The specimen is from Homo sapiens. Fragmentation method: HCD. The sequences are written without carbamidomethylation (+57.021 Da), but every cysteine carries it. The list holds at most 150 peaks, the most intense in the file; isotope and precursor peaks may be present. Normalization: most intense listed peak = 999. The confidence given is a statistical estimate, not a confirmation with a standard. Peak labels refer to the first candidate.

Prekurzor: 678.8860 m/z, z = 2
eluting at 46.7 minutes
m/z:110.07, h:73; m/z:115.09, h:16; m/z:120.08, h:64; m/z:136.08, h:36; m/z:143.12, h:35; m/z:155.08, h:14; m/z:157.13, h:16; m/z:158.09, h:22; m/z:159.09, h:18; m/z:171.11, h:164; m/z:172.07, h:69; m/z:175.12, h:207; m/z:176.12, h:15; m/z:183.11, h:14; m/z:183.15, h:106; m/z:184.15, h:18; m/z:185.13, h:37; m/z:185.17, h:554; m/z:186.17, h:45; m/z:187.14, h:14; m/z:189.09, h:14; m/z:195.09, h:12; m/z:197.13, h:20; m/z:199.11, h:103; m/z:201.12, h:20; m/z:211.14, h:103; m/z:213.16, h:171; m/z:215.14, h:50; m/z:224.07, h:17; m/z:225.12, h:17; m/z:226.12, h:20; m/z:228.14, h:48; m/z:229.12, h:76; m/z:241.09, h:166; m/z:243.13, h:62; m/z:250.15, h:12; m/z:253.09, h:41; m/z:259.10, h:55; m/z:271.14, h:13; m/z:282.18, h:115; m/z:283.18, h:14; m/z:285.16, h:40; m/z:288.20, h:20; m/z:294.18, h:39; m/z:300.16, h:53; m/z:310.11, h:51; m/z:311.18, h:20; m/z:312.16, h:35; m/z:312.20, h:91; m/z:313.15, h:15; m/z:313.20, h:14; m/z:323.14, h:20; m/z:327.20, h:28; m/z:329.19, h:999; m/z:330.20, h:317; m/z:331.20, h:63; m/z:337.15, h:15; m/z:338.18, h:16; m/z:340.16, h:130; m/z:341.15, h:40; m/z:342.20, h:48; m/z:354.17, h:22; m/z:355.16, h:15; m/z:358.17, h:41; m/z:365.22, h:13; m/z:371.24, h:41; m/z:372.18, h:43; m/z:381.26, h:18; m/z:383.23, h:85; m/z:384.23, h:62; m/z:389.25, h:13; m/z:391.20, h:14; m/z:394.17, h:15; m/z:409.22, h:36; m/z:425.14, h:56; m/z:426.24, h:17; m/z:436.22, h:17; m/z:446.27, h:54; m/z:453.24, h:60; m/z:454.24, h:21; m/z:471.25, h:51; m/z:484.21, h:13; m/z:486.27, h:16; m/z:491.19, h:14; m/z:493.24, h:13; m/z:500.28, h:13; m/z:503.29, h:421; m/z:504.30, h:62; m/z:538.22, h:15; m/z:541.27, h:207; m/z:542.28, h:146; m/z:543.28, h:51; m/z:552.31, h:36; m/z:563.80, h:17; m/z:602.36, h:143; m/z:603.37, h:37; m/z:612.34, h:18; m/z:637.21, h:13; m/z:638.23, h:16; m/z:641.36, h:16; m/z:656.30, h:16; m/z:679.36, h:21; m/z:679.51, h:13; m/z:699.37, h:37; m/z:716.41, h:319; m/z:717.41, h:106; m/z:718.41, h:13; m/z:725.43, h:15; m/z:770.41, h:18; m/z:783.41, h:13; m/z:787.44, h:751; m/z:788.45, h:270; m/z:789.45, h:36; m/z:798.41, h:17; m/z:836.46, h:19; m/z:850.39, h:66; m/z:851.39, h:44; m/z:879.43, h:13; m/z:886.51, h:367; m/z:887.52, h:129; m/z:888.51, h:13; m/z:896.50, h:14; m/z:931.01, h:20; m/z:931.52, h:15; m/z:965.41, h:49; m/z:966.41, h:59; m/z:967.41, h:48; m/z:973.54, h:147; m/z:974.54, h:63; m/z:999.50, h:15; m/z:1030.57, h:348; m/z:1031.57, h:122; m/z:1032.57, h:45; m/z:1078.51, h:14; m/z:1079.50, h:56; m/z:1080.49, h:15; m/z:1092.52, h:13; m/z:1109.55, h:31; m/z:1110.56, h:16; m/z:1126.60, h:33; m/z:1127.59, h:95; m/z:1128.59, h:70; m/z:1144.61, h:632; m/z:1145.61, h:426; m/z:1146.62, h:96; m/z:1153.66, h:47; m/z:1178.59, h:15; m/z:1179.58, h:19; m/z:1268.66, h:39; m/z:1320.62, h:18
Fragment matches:
175.12	y1
288.20	y2
389.25	y3
446.27	y4
503.29	y5
602.36	y6
716.41	y7
787.44	y8
886.51	y9
973.54	y10
1030.57	y11
1144.61	y12
213.16	b2
327.20	b3
471.25	b5
158.09	y1-NH3
371.24	y3-H2O
486.27	y5-NH3
699.37	y7-NH3
770.41	y8-NH3
1126.60	y12-H2O
563.80	y12-H2O^2
453.24	b5-H2O
552.31	b6-H2O
836.46	b9-H2O
185.17	a2
143.12	internal VA-CO
171.11	internal VA
172.07	internal NG
187.14	internal TL-CO
197.13	internal TL-H2O
215.14	internal TL
228.14	internal IN
241.09	internal NGS-H2O
259.10	internal NGS
271.14	internal NVG
285.16	internal ING
358.17	internal NGSV
176.12	y1+i
186.17	a2+i
504.30	y5+i
603.37	y6+i
717.41	y7+i
718.41	y7+2i
788.45	y8+i
789.45	y8+2i
887.52	y9+i
974.54	y10+i
1031.57	y11+i
1032.57	y11+2i
1145.61	y12+i
1146.62	y12+2i
Peptide candidates:
1) VINGSVANVGGTLR	99%
Modifications: none; Chemical formula: C57H101N19O19; Precursor error: +3.9 ppm; Intensity explained: 58%; Bond coverage: 12 of 13; Organism: Homo sapiens